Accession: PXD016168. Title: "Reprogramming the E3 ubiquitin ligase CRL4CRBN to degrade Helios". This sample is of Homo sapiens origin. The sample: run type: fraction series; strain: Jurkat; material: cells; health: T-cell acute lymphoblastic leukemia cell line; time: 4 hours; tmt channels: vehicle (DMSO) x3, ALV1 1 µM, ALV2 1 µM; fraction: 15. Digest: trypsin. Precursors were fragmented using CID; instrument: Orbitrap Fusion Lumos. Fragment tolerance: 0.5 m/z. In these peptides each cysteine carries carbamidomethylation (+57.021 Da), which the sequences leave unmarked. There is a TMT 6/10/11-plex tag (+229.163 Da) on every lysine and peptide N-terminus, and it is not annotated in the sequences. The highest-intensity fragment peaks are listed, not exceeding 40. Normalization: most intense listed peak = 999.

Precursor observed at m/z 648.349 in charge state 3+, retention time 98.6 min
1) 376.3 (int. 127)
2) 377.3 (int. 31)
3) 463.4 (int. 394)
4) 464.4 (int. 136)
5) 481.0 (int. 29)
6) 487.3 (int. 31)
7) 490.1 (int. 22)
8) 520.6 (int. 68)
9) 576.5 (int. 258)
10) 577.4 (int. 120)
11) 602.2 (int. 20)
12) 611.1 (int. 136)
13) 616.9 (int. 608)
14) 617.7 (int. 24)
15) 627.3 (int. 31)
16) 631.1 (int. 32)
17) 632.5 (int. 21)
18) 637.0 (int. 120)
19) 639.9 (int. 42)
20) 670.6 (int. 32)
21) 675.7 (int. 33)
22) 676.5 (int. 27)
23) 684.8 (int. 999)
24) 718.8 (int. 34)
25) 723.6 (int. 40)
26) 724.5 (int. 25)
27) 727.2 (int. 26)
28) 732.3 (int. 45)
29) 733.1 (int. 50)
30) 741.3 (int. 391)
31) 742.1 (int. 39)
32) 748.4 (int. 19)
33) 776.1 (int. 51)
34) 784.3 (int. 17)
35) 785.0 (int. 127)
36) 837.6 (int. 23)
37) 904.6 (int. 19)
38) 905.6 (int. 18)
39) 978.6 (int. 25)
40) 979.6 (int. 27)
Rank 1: SGLTCTEQNFISK (prob. 99%)
Formula: C78[13C]8H141N19[15N]2O27S
Calculated monoisotopic mass: 1942.0236 Da
Share of listed intensity explained: 64%
Cleavages seen: 8 of 12
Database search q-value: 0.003
Source protein: S-formylglutathione hydrolase (ESD, P10768)
Location: 52-64
Taxon: Homo sapiens
Observed mass: 1942.025 Da
Peptide ends: one end was not made by the enzyme
Fragment ions: 376.3 is y1; 463.4 is y2; 576.5 is y3; 723.6 is y4; 837.6 is y5; 487.3 is b3; 748.4 is b5; 978.6 is b7; 611.1 is b9^2; 684.8 is b10^2; 741.3 is b11^2; 377.3 is y1 isotope; 464.4 is y2 isotope; 577.4 is y3 isotope; 724.5 is y4 isotope